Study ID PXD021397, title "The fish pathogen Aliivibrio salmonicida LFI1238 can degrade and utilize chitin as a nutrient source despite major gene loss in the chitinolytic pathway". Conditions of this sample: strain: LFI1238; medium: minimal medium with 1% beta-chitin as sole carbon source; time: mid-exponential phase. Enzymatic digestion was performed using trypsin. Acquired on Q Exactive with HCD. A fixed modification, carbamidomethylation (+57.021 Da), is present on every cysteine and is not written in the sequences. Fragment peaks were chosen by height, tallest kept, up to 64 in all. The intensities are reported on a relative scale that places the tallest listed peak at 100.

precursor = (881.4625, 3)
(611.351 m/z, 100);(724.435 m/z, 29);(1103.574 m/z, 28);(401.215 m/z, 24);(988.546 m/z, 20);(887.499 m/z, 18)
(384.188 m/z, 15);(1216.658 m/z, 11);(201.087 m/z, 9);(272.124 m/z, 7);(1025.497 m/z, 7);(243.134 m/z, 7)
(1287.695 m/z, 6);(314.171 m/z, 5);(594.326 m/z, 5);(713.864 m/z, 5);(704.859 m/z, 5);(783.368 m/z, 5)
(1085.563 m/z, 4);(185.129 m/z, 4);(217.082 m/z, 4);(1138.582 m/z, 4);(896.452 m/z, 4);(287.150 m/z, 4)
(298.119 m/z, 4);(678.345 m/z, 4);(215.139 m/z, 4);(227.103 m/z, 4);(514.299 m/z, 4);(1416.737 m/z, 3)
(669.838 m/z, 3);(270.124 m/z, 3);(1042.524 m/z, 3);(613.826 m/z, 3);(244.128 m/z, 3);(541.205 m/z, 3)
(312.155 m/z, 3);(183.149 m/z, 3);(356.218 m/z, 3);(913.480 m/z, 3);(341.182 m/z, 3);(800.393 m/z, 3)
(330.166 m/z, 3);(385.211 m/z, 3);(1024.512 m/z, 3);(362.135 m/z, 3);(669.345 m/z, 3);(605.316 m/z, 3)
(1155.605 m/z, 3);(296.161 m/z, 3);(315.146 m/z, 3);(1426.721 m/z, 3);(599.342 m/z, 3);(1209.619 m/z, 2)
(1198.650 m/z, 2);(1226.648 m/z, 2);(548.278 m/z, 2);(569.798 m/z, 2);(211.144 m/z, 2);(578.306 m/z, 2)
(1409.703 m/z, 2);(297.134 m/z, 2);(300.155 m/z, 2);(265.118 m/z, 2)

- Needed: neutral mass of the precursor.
  2641.366 Da, from (m/z − 1.00728) × 3.

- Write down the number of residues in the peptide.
  22 residues in total.

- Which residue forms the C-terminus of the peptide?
  Arginine (R).

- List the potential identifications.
  QWEDKIIELAEALDTYIPLPER
Reliability: 0.99

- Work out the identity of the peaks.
  int IP-CO 183.149, int LA 185.129, int AE 201.087, int IP 211.144, int IE-CO 215.139, int DT 217.082, int PE 227.103, int IE 243.134, int DK 244.128, int TY 265.118, int AEA 272.124, a2 287.150, int ELA-H2O 296.161, b2-H2O 297.134, b2-NH3 298.119, int ALD 300.155, int LDT-H2O 312.155, int ELA 314.171, b2 315.146, int LDT 330.166, int IIE 356.218, y3-NH3 384.188, int LAEA 385.211, y3 401.215, y4 514.299, b4-H2O 541.205, b9-NH3^2 569.798, b9^2 578.306, y5-NH3 594.326, b10-NH3^2 605.316, y5 611.351, b10^2 613.826, b11-H2O^2 669.345, b11-NH3^2 669.838, b11^2 678.345, b12-H2O^2 704.859, b12^2 713.864, y6 724.435, b6-NH3 783.368, b6 800.393, y7 887.499, b7-NH3 896.452, b7 913.480, y8 988.546, b8-H2O 1024.512, b8-NH3 1025.497, b8 1042.524, y9-H2O 1085.563, y9 1103.574, b9-NH3 1138.582, b9 1155.605, y10-H2O 1198.650, b10-NH3 1209.619, y10 1216.658, b10 1226.648, y11 1287.695, b12-NH3 1409.703, y12 1416.737, b12 1426.721

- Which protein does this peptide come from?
  Elongation factor Tu (tuf, B6ENS0), residues 184 to 205.